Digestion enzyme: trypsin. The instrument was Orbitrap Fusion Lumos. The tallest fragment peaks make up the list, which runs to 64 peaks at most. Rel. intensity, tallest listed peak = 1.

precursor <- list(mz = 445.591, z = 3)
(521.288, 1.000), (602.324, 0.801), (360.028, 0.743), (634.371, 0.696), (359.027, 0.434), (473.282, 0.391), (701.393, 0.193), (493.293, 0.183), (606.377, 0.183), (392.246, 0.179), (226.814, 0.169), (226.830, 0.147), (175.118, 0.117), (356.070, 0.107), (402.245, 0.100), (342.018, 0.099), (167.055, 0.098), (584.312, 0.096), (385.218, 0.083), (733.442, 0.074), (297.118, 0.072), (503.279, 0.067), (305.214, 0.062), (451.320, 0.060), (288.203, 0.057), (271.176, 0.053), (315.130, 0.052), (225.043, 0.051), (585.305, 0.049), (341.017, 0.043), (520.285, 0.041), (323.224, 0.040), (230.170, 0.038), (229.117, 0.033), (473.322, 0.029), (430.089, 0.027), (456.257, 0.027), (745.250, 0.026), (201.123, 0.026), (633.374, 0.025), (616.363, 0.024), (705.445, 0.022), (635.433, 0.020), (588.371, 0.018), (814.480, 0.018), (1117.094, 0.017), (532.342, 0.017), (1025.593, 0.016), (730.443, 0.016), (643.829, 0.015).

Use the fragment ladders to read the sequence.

At charge 3+, a precursor m/z of 445.591 gives a neutral mass of 1333.751 Da.

The y series goes from the C-terminus, and its starting value is water plus a proton (19.018):
y1 175.118: +156.100 = R
y2 288.203: +113.085 = L/I
y3 402.245: +114.042 = N
y4 473.282: +71.037 = A
y5 602.324: +129.042 = E
y6 701.393: +99.069 = V
y7 814.480: +113.087 = L/I
Delta mass, final y ion to intact peptide (MH+): 520.28 = a gap that fits D + T, or E + S, after taking off the terminal +304.21 (order open)

b ions read from the N-terminal end; the starting point is a proton (1.007):
b1 392.246: +391.239 = S with the terminal +304.21
b2 521.288: +129.042 = E
b3 634.371: +113.083 = L/I
b4 733.442: +99.071 = V

The matching peptide is (+304.21)-SELVEANLR; 1333.753 Da is its calculated mass. The steps do not tell L from I, so the letters chosen there are not shown by the ladders.

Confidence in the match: very strong, 99%
Interpreted peaks: 521.288 [b2], 602.324 [y5], 634.371 [b3], 473.282 [y4], 701.393 [y6], 493.293 [a2], 606.377 [a3], 392.246 [b1], 175.118 [y1], 402.245 [y3], 584.312 [y5-H2O], 385.218 [y3-NH3], 733.442 [b4], 297.118 [int. EAN-H2O], 503.279 [b2-H2O], 305.214 [tag ion], 288.203 [y2], 271.176 [y2-NH3], 315.130 [int. EAN], 229.117 [int. VE], 456.257 [y4-NH3], 201.123 [int. VE-CO], 616.363 [b3-H2O], 705.445 [a4], 814.480 [y7]